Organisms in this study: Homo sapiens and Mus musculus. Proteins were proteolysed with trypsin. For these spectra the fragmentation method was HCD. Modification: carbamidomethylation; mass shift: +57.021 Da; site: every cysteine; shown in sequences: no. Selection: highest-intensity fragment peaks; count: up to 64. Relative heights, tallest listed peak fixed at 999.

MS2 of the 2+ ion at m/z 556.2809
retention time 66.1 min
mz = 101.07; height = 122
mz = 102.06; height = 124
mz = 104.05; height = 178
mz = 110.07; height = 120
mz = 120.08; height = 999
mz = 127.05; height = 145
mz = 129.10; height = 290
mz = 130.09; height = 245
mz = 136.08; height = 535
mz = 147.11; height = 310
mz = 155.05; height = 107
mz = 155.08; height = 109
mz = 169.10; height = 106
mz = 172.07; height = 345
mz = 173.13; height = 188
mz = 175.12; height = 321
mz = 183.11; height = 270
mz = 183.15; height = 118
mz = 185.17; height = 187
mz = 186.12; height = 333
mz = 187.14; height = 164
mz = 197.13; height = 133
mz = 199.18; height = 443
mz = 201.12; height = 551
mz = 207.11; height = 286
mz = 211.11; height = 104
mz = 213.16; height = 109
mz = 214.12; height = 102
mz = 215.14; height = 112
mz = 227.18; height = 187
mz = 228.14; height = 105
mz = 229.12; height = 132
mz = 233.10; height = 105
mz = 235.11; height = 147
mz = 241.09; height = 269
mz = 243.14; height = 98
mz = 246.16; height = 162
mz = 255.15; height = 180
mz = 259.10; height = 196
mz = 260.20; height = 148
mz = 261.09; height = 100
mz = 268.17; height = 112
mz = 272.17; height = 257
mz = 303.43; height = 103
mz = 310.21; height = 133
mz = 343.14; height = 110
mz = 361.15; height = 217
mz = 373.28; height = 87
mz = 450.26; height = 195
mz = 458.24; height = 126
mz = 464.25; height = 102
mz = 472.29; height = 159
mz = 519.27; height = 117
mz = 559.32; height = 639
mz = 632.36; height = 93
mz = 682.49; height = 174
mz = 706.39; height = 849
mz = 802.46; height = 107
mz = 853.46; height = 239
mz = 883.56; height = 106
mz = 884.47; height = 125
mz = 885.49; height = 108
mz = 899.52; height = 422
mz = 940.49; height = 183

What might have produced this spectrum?
GNSFFSSLPR
Probability correct: 99%

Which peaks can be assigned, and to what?
120.08 -> immonium F | 155.05 -> b2-NH3 | 172.07 -> b2 | 175.12 -> y1 | 241.09 -> b3-H2O | 255.15 -> y2-NH3 | 259.10 -> b3 | 272.17 -> y2 | 472.29 -> y4 | 559.32 -> y5 | 706.39 -> y6 | 853.46 -> y7 | 940.49 -> y8

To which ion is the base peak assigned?
The signal at m/z 120.08 corresponds to immonium F, namely the immonium ion of phenylalanine.

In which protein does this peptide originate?
Intelectin-1a (Itln1, O88310, Mus musculus), residues 30 to 39; number of other genes with the same peptide: 3.

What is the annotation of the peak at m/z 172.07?
Ion: b2. m/z: 172.07. Corresponds to the first 2 residues (GN), charge 1+.